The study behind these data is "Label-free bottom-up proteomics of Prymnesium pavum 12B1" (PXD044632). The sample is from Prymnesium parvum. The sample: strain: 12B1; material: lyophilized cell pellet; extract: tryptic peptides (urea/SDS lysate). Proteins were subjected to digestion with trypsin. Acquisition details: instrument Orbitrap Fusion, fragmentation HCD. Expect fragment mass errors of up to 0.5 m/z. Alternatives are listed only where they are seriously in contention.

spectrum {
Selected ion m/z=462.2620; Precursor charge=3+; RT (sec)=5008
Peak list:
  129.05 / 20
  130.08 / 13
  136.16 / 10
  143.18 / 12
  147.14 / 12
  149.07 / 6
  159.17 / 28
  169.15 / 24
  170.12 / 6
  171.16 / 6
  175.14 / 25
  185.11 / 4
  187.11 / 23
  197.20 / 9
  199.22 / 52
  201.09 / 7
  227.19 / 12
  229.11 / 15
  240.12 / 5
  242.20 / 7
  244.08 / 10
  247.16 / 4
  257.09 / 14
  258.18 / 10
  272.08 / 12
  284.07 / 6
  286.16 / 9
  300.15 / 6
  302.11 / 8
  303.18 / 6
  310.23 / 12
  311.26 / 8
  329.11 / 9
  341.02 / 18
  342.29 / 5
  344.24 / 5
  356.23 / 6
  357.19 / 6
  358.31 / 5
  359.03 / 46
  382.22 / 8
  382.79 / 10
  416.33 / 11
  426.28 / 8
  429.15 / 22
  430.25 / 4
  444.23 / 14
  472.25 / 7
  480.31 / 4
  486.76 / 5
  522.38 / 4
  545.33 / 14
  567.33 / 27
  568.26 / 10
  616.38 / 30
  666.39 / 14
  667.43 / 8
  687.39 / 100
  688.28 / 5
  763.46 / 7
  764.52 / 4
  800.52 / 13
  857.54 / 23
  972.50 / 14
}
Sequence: LLDADGIAAELKR
Confidence: 99%
Not ruled out: -
Modified residues: none; Calculated mass: 1383.7722 Da; Mass error: -5.8 ppm; Explained intensity: 40%; Cleavages seen: 10 of 12; Protein: peptidylprolyl isomerase (AB1Y20_022100, A0AB34JHT7); Protein positions: 182-194; Organism: Prymnesium parvum; Observed mass: 1383.764 Da; Residues the ladder does not order: L11-K12
Peak assignments:
ion	m/z
y6	687.39
a2	199.22
y5	616.38
y1	175.14
y8	857.54
y8 2+	429.15
y9	972.50
y4	545.33
y7	800.52
b2	227.19
y3	416.33
y2-NH3	286.16
y6 2+	344.24
y9 2+	486.76
y6 isotope	688.28
b3	342.29
y10 2+	522.38